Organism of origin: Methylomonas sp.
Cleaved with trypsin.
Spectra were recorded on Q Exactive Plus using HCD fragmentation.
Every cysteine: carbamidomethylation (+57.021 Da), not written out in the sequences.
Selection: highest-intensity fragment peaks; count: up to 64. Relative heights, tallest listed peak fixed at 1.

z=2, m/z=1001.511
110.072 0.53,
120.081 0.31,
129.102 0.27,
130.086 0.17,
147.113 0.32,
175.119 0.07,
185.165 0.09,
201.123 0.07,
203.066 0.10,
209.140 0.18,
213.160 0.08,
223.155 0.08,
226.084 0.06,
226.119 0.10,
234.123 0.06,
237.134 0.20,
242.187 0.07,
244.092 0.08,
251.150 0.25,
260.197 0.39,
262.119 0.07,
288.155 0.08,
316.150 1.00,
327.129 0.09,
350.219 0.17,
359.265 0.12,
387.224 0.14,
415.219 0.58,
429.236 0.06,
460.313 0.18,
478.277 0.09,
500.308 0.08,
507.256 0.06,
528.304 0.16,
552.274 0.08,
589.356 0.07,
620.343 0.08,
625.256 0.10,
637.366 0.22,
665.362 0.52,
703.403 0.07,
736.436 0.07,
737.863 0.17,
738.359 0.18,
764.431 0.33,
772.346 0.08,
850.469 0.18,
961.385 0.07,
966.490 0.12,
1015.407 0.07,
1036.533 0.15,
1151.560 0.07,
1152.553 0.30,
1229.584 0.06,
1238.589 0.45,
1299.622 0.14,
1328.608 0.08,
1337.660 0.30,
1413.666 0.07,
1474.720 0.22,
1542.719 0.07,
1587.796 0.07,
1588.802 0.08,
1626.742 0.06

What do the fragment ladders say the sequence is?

Precursor neutral mass is 2001.007 Da (m/z 1001.511, charge state 2+).

Reading from the C-terminal end, the y series starts at water plus a proton (19.018):
y1 147.113: +128.095 = K
y2 260.197: +113.084 = L/I
y3 359.265: +99.068 = V
y4 460.313: +101.048 = T
y5 589.356: +129.043 = E
y6 703.403: +114.047 = N
y7 850.469: +147.066 = F
y ion 1036.533: +186.064 = a gap that could be W, or A + D, or E + G
y ion 1151.560: +115.027 = D
y ion 1238.589: +87.029 = S
y ion 1337.660: +99.071 = V
y ion 1474.720: +137.060 = H
y ion 1587.796: +113.076 = L/I
From the final y ion to the full peptide (MH+): 414.22 = a stretch that the mass alone does not identify

The b series is read from the N-terminus and starts from a proton (1.007):
b2 203.066: +202.059 = a gap that could be A + M, or D + S
b3 316.150: +113.084 = L/I
b4 415.219: +99.069 = V
b5 528.304: +113.085 = L/I
b6 665.362: +137.058 = H
b7 764.431: +99.069 = V
b9 966.490: +202.059 = a gap that could be A + M, or D + S
b ion 1152.553: +186.063 = a gap that could be W, or A + D, or E + G
b ion 1299.622: +147.069 = F
b ion 1413.666: +114.044 = N
b ion 1542.719: +129.053 = E

These singly charged ions give only part of the sequence: <202.059>LVLHVSD<186.063>FNETVLK. Leu and Ile weigh the same, so both are written L.

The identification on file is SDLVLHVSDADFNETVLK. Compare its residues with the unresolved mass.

SD accounts for the 202.059 gap (calc. 202.059).
AD accounts for the 186.063 gap (calc. 186.064).
Whole peptide: calculated 2001.005 Da, measured 2001.007.

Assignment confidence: 0.99
Fragment assignments: 147.113 [y1]; 260.197 [y2]; 359.265 [y3]; 460.313 [y4]; 589.356 [y5]; 703.403 [y6]; 850.469 [y7]; 1036.533 [y9]; 1151.560 [y10]; 1238.589 [y11]; 1337.660 [y12]; 1474.720 [y13]; 737.863 [y13(2+)]; 1587.796 [y14]; 203.066 [b2]; 316.150 [b3]; 415.219 [b4]; 528.304 [b5]; 665.362 [b6]; 764.431 [b7]; 966.490 [b9]; 1152.553 [b11]; 1299.622 [b12]; 1413.666 [b13]; 1542.719 [b14]; 129.102 [y1-H2O]; 130.086 [y1-NH3]; 242.187 [y2-H2O]; 1626.742 [b15-NH3]; 288.155 [a3]; 387.224 [a4]; 500.308 [a5]; 637.366 [a6]; 736.436 [a7]; 185.165 [internal LV-CO]; 201.123 [internal TV]; 209.140 [internal HV-CO]; 213.160 [internal LV]; 223.155 [internal LH-CO]; 226.084 [internal NE-H2O]; 234.123 [internal FN-CO]; 237.134 [internal HV]; 244.092 [internal NE]; 251.150 [internal LH]; 262.119 [internal FN]; 350.219 [internal VLH]; 110.072 [imm. H]; 120.081 [imm. F]; 738.359 [y13(2+)+i]; 1588.802 [y14+i]